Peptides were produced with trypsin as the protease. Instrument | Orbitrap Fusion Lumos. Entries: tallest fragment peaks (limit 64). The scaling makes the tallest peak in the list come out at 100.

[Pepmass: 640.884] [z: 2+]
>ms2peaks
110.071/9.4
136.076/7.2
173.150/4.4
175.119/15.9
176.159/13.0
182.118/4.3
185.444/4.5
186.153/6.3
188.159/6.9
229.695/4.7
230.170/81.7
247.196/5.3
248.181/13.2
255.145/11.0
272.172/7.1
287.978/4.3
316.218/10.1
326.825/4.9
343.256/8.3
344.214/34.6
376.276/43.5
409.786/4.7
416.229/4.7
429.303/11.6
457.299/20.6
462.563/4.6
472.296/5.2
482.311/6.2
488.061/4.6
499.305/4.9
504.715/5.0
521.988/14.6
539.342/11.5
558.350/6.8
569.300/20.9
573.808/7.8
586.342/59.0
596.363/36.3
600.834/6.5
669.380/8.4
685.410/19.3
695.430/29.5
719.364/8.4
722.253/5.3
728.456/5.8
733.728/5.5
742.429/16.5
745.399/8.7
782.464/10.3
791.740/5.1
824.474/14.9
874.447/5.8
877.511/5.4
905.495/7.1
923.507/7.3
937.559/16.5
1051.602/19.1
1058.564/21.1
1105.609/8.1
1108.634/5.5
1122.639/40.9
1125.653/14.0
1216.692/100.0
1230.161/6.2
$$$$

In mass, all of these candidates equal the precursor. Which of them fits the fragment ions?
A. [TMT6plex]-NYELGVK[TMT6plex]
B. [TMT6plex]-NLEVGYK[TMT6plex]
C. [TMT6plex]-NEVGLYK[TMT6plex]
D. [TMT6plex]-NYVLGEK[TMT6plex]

[TMT6plex]-NLEVGYK[TMT6plex], option B. Matched b and y ions by option: 4 for A, 12 for B, 6 for C and 4 for D.

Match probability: 99%
Annotation: 376.276 (y1), 539.342 (y2), 596.363 (y3), 695.430 (y4), 824.474 (y5), 937.559 (y6), 344.214 (b1), 457.299 (b2), 586.342 (b3), 685.410 (b4), 742.429 (b5), 905.495 (b6), 316.218 (a1), 429.303 (a2), 558.350 (a3), 136.076 (Imm-Y), 230.170 (whole tag)